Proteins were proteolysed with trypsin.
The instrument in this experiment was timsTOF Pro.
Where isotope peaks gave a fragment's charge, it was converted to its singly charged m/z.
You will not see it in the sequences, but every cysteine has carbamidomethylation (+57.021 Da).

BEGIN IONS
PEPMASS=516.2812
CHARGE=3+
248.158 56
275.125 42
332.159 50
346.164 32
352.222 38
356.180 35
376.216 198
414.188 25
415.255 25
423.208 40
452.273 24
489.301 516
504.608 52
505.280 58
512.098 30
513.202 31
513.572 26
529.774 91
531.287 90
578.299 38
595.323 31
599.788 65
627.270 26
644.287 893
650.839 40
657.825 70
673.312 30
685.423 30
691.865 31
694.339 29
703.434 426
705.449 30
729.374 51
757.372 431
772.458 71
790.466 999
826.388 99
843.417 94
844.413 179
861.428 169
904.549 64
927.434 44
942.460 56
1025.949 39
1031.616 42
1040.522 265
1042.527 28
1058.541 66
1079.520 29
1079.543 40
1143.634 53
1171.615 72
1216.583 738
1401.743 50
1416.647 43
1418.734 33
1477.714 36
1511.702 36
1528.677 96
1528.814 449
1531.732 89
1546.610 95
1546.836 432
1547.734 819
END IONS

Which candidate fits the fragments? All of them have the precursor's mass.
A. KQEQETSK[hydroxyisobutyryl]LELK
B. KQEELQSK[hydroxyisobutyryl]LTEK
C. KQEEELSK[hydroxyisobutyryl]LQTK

C - KQEEELSK[hydroxyisobutyryl]LQTK. Matching the b and y ions to the spectrum gives 2 for A, 2 for B and 14 for C.

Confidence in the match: 0.90
Ion assignments:
248.158: y2
352.222: y5²⁺
376.216: y3
414.188: b7-NH3²⁺
415.255: LSK[hydroxyisobutyryl] internal
452.273: y7²⁺
489.301: y4
529.774: b8²⁺
627.270: b5-NH3
644.287: b5
685.423: y5-H2O
691.865: b11-H2O²⁺
703.434: y5
729.374: a6
757.372: b6
772.458: y6-H2O
790.466: y6
826.388: b7-H2O
844.413: b7
1040.522: b8-H2O
1058.541: b8
1143.634: y9-H2O
1171.615: b9
1418.734: y11
1546.836: parent